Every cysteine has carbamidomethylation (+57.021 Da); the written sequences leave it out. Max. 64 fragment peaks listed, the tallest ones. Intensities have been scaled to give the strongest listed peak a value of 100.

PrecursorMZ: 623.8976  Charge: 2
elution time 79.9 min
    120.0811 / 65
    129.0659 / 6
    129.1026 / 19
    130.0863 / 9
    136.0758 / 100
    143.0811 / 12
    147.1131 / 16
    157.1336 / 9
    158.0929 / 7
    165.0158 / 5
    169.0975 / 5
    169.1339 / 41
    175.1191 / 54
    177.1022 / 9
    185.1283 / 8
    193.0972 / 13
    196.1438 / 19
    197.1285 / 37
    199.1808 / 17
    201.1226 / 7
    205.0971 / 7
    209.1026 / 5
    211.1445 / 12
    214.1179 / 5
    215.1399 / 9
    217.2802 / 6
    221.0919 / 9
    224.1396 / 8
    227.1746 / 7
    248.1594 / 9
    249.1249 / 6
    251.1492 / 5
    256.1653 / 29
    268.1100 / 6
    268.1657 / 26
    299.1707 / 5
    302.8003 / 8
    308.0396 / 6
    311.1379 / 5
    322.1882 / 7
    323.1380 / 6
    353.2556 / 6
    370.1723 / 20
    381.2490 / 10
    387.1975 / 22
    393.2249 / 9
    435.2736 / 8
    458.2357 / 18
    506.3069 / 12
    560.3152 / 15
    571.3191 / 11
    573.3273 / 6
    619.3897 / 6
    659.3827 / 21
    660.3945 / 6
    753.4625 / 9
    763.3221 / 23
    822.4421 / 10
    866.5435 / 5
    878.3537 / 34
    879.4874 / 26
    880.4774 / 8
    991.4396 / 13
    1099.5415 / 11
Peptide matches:
1. PVALIHALALTK - 0.99
PTMs: none
Molecular formula: C59H103N15O14
Matched intensity: 20%
Protein match: Fumarate hydratase class II (fumC, B4EVY7)
Peptide ends: one end was not made by the enzyme
Peak assignments: a2 (169.1339); b2 (197.1285); b3 (268.1657); y1-H2O (129.1026); y1 (147.1131); b4 (381.2490); y7 (753.4625); y2 (248.1594); y1-NH3 (130.0863); a4 (353.2556); y8 (866.5435)

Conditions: The study covers Candida albicans and Proteus mirabilis HI4320. The sample was digested using trypsin. Mass spectrometer used: Q Exactive HF.